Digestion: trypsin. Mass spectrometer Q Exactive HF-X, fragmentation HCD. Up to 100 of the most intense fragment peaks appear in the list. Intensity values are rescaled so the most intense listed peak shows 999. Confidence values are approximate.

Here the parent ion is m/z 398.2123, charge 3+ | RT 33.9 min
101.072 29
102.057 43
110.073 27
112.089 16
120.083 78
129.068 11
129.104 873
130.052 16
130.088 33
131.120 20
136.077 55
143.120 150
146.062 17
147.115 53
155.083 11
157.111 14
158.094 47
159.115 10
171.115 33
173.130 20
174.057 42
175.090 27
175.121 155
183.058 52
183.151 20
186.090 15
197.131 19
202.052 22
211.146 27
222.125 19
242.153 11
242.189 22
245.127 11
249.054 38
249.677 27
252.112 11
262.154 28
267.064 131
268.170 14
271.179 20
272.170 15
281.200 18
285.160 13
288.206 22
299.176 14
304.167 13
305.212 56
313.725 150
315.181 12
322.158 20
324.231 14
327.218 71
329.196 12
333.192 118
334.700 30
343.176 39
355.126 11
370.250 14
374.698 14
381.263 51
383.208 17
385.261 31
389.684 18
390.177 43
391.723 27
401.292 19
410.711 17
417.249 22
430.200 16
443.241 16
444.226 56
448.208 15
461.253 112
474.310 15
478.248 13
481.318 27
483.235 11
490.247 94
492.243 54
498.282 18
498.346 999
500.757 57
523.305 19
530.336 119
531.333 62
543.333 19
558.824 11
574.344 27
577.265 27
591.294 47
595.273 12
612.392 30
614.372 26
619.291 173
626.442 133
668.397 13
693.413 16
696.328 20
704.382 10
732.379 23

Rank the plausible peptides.
REGFELQASR (confidence 99%)

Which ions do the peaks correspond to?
{"175.121": "y1", "262.154": "y2", "333.192": "y3", "461.253": "y4", "574.344": "y5", "343.176": "b3", "490.247": "b4", "619.291": "b5", "732.379": "b6", "157.111": "y1-H2O", "158.094": "y1-NH3", "245.127": "y2-NH3", "443.241": "y4-H2O", "444.226": "y4-NH3", "222.125": "y4-H2O++", "500.757": "b9-H2O++", "315.181": "a3", "591.294": "a5", "704.382": "a6", "101.072": "immonium Q", "102.057": "immonium E", "112.089": "immonium R-NH3", "120.083": "immonium F"}

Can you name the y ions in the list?
y1, y2, y3, y4 and y5.

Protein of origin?
Large ribosomal subunit assembly factor BipA (typA, A0AB35FWT7, Leuconostoc gelidum), residues 379 to 388; it is shared, with other genes numbering 1.